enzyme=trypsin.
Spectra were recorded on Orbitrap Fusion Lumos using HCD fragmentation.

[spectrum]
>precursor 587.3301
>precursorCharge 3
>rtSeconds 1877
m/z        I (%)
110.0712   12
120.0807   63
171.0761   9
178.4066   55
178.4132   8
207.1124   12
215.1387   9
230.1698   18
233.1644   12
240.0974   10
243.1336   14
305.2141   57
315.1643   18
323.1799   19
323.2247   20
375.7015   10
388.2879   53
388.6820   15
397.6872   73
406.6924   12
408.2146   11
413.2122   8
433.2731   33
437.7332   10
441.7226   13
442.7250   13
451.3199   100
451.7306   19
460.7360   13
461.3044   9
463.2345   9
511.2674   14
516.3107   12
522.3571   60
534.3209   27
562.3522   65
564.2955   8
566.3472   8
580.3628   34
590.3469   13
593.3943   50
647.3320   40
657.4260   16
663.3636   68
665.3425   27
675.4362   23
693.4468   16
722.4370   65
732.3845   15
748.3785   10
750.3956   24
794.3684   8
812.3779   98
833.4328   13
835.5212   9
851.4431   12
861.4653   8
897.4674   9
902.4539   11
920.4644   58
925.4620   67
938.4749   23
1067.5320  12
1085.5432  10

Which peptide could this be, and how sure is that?
(tmtpro)-DGSTM(ox)LIEAAK(tmtpro)
Confidence: 99%

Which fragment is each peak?
whole tag 305.21
y1 451.32
y2 522.36
b3 564.30
y3 593.39
b4-H2O 647.33
b4 665.34
y4 722.44
b5-CH4SO 748.38
b5-H2O 794.37
b5 812.38
y5 835.52
b6-CH4SO 861.47
a6 897.47
b6 925.46